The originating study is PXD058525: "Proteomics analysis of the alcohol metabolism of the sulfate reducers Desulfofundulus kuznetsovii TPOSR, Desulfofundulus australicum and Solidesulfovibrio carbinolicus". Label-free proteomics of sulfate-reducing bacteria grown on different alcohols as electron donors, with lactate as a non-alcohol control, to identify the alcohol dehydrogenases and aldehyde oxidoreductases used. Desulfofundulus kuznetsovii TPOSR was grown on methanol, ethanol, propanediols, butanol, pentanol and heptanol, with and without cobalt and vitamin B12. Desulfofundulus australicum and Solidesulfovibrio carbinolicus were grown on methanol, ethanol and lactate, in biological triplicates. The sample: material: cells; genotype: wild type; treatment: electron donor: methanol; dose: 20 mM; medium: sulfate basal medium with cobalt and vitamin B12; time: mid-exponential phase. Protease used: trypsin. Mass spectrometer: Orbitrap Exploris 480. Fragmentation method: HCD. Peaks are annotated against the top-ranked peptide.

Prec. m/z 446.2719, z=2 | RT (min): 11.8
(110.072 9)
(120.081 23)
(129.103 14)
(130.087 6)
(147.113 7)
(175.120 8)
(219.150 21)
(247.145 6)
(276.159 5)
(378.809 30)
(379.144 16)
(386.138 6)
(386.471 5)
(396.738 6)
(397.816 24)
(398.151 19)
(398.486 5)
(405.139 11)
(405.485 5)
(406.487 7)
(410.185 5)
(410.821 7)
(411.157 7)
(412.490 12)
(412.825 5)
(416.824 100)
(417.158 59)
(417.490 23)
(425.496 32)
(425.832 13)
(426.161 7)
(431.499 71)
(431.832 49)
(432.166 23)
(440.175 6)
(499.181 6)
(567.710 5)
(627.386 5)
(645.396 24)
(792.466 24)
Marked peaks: imm F = 120.081 | y1-H2O = 129.103 | y1-NH3 = 130.087 | y1 = 147.113 | a2 = 219.150 | b2 = 247.145 | y6^2+ = 396.738 | y5-H2O = 627.386 | y5 = 645.396 | y6 = 792.466
Candidate sequences:
  VFEQIKK (confidence 35%)
Precursor neutral mass: 890.529 Da